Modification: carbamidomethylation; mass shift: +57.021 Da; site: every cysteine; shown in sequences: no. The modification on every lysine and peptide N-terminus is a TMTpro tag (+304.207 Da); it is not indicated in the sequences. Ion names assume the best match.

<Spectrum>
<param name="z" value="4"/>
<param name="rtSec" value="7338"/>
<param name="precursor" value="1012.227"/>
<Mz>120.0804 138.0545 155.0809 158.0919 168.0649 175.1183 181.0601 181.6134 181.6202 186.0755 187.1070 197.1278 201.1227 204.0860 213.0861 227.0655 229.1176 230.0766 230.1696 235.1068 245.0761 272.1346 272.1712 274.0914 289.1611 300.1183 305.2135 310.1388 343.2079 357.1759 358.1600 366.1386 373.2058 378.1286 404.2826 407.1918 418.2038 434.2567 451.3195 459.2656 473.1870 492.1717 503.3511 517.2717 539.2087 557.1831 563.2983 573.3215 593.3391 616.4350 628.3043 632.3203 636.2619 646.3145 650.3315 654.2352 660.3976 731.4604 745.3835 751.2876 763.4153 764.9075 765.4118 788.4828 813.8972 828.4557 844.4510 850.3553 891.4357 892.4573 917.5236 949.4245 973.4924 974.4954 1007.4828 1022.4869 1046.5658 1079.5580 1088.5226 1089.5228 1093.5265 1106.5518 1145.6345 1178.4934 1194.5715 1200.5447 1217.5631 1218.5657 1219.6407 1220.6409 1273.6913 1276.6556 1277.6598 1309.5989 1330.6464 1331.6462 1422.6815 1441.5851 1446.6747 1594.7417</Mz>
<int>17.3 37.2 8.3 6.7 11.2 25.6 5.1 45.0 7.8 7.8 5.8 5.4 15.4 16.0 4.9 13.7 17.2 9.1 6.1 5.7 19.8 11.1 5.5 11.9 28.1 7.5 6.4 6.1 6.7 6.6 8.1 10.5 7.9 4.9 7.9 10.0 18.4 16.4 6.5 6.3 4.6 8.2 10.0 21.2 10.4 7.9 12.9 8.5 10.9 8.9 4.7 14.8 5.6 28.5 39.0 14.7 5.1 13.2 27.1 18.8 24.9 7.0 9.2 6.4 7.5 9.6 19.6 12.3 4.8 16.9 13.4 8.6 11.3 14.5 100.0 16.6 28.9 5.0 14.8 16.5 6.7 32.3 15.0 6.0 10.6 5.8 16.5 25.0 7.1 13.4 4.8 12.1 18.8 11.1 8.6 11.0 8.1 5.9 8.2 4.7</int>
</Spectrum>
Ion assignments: 120.08 Imm-F, 155.08 int GP, 158.09 y1-NH3, 175.12 y1, 201.12 int SL, 213.09 int PD, 227.07 int ED-H2O, 229.12 int DI, 230.08 int DN, 245.08 int ED, 272.13 y2-NH3, 289.16 y2, 305.21 intact tag, 310.14 int PPD, 358.16 int LED, 378.13 int DFD, 407.19 int PPPD, 418.20 y3, 434.26 b1, 473.19 int DIED, 492.17 int NDFD, 517.27 y4, 539.21 int PPDND, 557.18 int PDNDD, 563.30 b2, 628.30 y5-H2O, 632.32 b3-H2O, 636.26 int PPPDND, 646.31 y5, 650.33 b3, 654.24 int PPDNDD, 745.38 y6, 763.42 b4, 844.45 y7, 892.46 b5, 973.49 y8, 1007.48 b6, 1088.52 y9, 1089.52 y9+i, 1106.55 b7, 1200.54 y10-NH3, 1217.56 y10, 1219.64 b8, 1276.66 b9, 1277.66 b9+i, 1330.65 y11, 1331.65 y11+i
Proposed sequence: EESLEDVLGPPPDNDDVVNDFDIEDEVVEVENR 99%
Mods: only the fixed ones | Calculated monoisotopic mass: 4044.8772 Da | Cleavages seen: 20 of 32 | Taxon: Homo sapiens | Neutral mass: 4044.879 Da | Stretches of unproven order: P10-D22

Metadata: The sample was taken from Homo sapiens. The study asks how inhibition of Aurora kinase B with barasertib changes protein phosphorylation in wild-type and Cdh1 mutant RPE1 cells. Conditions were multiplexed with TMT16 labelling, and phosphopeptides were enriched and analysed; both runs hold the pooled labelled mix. Sample conditions: strain: RPE1; material: cells; tmt mix: wild type and Cdh1 mutant, barasertib and untreated. Cleavage enzyme: trypsin. Peptides were fragmented with HCD and the spectra were recorded on Orbitrap Eclipse.